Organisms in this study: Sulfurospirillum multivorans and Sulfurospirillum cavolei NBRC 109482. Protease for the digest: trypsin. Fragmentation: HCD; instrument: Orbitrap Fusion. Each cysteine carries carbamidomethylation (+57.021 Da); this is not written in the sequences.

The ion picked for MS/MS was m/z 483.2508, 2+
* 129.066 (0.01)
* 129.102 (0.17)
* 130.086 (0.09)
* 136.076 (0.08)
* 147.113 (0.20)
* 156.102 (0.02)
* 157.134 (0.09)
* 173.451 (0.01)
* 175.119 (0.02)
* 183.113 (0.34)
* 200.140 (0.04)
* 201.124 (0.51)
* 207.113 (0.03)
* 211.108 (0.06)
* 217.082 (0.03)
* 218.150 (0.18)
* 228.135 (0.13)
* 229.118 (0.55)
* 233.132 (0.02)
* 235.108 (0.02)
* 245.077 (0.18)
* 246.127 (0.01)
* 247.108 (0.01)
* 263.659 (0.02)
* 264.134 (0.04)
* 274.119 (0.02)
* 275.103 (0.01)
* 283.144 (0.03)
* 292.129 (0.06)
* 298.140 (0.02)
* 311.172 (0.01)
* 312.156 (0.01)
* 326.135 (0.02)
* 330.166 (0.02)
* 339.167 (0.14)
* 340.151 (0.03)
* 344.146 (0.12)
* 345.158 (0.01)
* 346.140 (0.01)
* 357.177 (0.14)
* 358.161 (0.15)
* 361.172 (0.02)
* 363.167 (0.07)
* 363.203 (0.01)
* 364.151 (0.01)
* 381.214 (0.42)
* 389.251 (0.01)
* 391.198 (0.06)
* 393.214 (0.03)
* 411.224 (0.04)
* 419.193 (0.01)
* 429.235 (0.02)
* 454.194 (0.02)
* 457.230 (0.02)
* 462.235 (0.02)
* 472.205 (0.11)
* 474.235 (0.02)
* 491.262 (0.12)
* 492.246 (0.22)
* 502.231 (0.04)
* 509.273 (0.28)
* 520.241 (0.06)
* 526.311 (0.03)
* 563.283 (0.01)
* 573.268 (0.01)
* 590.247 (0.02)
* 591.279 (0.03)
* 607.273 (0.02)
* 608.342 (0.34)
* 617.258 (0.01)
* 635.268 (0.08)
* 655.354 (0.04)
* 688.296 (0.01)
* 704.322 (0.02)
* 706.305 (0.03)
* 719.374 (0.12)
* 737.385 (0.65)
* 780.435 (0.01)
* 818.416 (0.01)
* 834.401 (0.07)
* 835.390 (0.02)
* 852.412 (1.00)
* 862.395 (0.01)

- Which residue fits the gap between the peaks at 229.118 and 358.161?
  The separation is 129.043, consistent with glutamate (E) at residue mass 129.043.

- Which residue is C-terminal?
  K, that is, lysine.

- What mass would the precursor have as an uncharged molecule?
  964.487 Da = 2 × (m/z − 1.00728).

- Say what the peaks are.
  m/z 147.113: y1+
m/z 218.150: y2+
m/z 381.214: y3+
m/z 509.273: y4+
m/z 608.342: y5+
m/z 737.385: y6+
m/z 852.412: y7+
m/z 229.118: b2+
m/z 358.161: b3+
m/z 457.230: b4+
m/z 129.102: y1-H2O+
m/z 130.086: y1-NH3+
m/z 200.140: y2-H2O+
m/z 363.203: y3-H2O+
m/z 491.262: y4-H2O+
m/z 492.246: y4-NH3+
m/z 719.374: y6-H2O+
m/z 834.401: y7-H2O+
m/z 835.390: y7-NH3+
m/z 211.108: b2-H2O+
m/z 340.151: b3-H2O+
m/z 201.124: a2+
m/z 330.166: a3+
m/z 429.235: a4+
m/z 207.113: internal YA-CO
m/z 217.082: internal DE-CO
m/z 228.135: internal VQ
m/z 235.108: internal YA
m/z 245.077: internal DE
m/z 264.134: internal QY-CO
m/z 292.129: internal QY
m/z 326.135: internal DEV-H2O
m/z 339.167: internal EVQ-H2O
m/z 344.146: internal DEV
m/z 357.177: internal EVQ
m/z 363.167: internal QYA
m/z 391.198: internal VQY
m/z 462.235: internal VQYA
m/z 472.205: internal DEVQ
m/z 520.241: internal EVQY
m/z 136.076: Y immonium

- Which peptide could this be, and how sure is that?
  LDEVQYAK (0.99)

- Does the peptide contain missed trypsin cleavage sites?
  Missed sites: 0.